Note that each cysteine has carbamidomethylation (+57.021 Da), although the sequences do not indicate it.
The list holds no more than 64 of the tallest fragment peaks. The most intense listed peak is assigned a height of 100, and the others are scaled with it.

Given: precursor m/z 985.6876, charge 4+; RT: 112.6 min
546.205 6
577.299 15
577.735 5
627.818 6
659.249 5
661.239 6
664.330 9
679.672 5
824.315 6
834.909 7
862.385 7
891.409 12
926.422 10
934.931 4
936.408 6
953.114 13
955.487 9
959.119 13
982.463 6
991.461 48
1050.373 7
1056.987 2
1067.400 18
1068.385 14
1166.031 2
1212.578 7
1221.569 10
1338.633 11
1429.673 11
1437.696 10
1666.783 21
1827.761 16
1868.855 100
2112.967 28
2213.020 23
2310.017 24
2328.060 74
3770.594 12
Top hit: AGWCADYNEPTSFLNTMLSDSSNNTAHYKSPAFDK - probable, 90%
Theoretical neutral mass: 3938.7152 Da; Backbone bonds with an ion: 13 of 34; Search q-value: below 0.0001; Precursor neutral mass: 3938.721 Da; Order not shown by the fragments: A1-A5, N8-E9, P10-L14, N15-T16, S21-H27, Y28-K29, P31-K35
Fragment matches: 546.205 is b5 | 577.299 is y5 | 661.239 is b6 | 664.330 is y6 | 824.315 is b7 | 891.409 is y16^2+ | 926.422 is y17-17^2+ | 934.931 is y17^2+ | 955.487 is y8 | 982.463 is y18-18^2+ | 991.461 is y18^2+ | 1050.373 is b9-17 | 1056.987 is y19^2+ | 1067.400 is b9 | 1212.578 is y22-17^2+ | 1666.783 is y15 | 1827.761 is b16 | 1868.855 is y17 | 2112.967 is y19 | 2310.017 is y21-18 | 2328.060 is y21

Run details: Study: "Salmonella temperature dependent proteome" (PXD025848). Biological source: Salmonella enterica subsp. enterica serovar Typhimurium str. 14028S. Sample conditions: strain: 14028s (NCTC 12023); genotype: wild type; material: whole cell lysate; treatment: growth temperature 20 °C; medium: LB medium. Digestion of the proteins employed trypsin. The mass spectrometer used for acquisition was Q Exactive.